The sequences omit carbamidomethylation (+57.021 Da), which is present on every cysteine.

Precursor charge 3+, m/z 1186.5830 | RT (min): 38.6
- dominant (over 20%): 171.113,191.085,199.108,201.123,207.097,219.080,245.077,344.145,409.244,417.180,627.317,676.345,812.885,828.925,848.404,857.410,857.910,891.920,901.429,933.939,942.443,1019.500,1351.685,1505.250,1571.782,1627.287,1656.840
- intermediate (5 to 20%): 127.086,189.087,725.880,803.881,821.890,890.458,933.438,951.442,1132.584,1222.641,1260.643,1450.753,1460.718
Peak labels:
mz,ion
219.080,b2
191.085,a2
207.097,y2
1656.840,y15
627.317,b6
417.180,b4
942.443,b19-H2O++
857.910,b17++ isotope
848.404,b17-H2O++
857.410,b17++
891.920,b18-H2O++
409.244,PTPI internal
812.885,b16-H2O++
199.108,PT internal
201.123,VT internal
1019.500,y9
344.145,DEV internal
171.113,VA internal
245.077,DE internal
828.925,y15++
1460.718,y13
189.087,y2-H2O
821.890,b16++
951.442,b19++
1260.643,y11
1132.584,y10
890.458,y8
Best candidate: M(ox)APTPIPTRSPSDSSTASTPVAEQIERALDEVTS (probable)
Theoretical neutral mass: 3556.7203 Da | Precursor mass error: +1.9 ppm | From protein: Drebrin (DBN1, Q16643) | Location: 328-361 | Protein's organism: Homo sapiens | Precursor neutral mass: 3556.727 Da

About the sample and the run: The sample was obtained from Homo sapiens. Recorded for this sample: clinical group: histologically normal; time: fetal; material: ovary; extract: basic reversed-phase peptide fractionation; method: basic reversed-phase fractionation, LTQ Orbitrap Velos; fraction: 25. Which fragmentation method? HCD.